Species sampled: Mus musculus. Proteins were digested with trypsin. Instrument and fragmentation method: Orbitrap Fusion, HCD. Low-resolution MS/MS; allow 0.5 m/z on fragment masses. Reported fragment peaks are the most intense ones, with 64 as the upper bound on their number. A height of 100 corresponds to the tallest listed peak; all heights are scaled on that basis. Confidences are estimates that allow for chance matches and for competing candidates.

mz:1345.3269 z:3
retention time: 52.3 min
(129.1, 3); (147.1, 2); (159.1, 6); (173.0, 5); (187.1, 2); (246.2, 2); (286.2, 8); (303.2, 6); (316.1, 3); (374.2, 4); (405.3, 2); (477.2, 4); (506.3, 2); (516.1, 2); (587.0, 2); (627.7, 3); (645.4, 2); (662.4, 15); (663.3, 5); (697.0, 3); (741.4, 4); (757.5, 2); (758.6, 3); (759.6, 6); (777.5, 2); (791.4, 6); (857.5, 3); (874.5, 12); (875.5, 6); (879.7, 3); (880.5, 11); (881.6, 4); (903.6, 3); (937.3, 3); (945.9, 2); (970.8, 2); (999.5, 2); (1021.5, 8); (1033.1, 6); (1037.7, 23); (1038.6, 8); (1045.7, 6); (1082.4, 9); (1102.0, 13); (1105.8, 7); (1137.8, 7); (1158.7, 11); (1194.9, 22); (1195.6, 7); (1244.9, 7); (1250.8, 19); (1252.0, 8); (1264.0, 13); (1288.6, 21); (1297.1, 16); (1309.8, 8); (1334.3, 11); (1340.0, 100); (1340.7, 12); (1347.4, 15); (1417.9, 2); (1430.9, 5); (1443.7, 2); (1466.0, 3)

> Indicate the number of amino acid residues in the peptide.
It contains 38 residues.

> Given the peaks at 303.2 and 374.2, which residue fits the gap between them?
Observed difference: 71.0. Matching residue: alanine (A). Residue mass: 71.0.

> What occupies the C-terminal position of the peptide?
Lysine, symbol K.

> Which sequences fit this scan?
TALFENDKNAAIENDSVKPTRPSSNAIEFPDANCAGVK
Confidence: 0.99
Next best: none

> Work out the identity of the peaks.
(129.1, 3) y1-H2O; (147.1, 2) y1; (159.1, 6) unknown; (173.0, 5) b2; (187.1, 2) unknown; (246.2, 2) y2; (286.2, 8) unknown; (303.2, 6) y3; (316.1, 3) unknown; (374.2, 4) y4; (405.3, 2) unknown; (477.2, 4) y5; (506.3, 2) unknown; (516.1, 2) unknown; (587.0, 2) unknown; (627.7, 3) unknown; (645.4, 2) unknown; (662.4, 15) y7; (663.3, 5) y7+i; (697.0, 3) unknown; (741.4, 4) unknown; (757.5, 2) unknown; (758.6, 3) unknown; (759.6, 6) unknown; (777.5, 2) y8; (791.4, 6) b7; (857.5, 3) y9-NH3; (874.5, 12) y9; (875.5, 6) y9+i; (879.7, 3) unknown; (880.5, 11) unknown; (881.6, 4) unknown; (903.6, 3) unknown; (937.3, 3) unknown; (945.9, 2) unknown; (970.8, 2) unknown; (999.5, 2) unknown; (1021.5, 8) y10; (1033.1, 6) unknown; (1037.7, 23) y20²⁺; (1038.6, 8) unknown; (1045.7, 6) unknown; (1082.4, 9) unknown; (1102.0, 13) y21²⁺; (1105.8, 7) unknown; (1137.8, 7) unknown; (1158.7, 11) unknown; (1194.9, 22) y23²⁺; (1195.6, 7) unknown; (1244.9, 7) unknown; (1250.8, 19) unknown; (1252.0, 8) y24²⁺; (1264.0, 13) b36³⁺ or y12; (1288.6, 21) b12; (1297.1, 16) b37³⁺; (1309.8, 8) unknown; (1334.3, 11) unknown; (1340.0, 100) unknown; (1340.7, 12) unknown; (1347.4, 15) unknown; (1417.9, 2) b13; (1430.9, 5) unknown; (1443.7, 2) unknown; (1466.0, 3) y28²⁺

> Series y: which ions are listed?
y1, y2, y3, y4, y5, y7, y8, y9, y10, y20, y21, y23, y24 and y28.

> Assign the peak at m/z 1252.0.
Assignment for m/z 1252.0: y24²⁺, i.e. the last 24 residues (DSVKPTRPSSNAIEFPDANCAGVK), charge 2+.

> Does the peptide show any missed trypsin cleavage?
1 skipped, after K8.

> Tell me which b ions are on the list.
b2, b7, b12, b13 and b37.